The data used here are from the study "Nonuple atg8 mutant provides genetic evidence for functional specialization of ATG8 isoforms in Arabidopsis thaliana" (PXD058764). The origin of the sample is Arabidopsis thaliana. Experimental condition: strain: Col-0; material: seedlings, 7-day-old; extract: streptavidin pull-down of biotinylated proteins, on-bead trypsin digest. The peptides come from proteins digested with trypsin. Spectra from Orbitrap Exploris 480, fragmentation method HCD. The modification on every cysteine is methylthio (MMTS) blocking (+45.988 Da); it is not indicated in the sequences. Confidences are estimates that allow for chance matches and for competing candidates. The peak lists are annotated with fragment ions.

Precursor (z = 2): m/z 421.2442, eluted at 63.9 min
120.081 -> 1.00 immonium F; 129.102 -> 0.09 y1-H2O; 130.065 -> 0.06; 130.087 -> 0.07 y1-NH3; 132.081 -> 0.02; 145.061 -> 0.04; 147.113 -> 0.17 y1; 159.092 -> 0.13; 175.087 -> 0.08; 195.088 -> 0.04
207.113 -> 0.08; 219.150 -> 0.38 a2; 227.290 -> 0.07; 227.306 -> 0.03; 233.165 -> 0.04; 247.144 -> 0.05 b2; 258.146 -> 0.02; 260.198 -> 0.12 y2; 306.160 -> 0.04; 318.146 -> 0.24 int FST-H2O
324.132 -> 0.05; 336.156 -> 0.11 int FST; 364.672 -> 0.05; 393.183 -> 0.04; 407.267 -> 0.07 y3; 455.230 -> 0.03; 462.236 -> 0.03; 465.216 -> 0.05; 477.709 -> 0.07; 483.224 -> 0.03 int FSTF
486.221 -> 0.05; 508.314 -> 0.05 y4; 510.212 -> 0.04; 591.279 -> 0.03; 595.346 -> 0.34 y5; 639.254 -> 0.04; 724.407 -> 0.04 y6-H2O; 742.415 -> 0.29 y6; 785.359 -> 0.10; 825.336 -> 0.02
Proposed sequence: VFSTFIK
How sure: 0.99
Other candidates: none close
Formula: C42H64N8O10 | Theoretical neutral mass: 840.4745 Da | Precursor error: -0.8 ppm | Intensity explained: 71% | Cleavages seen: 6 of 6 | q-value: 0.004 | Measured neutral mass: 840.474 Da | Residues the ladder does not order: none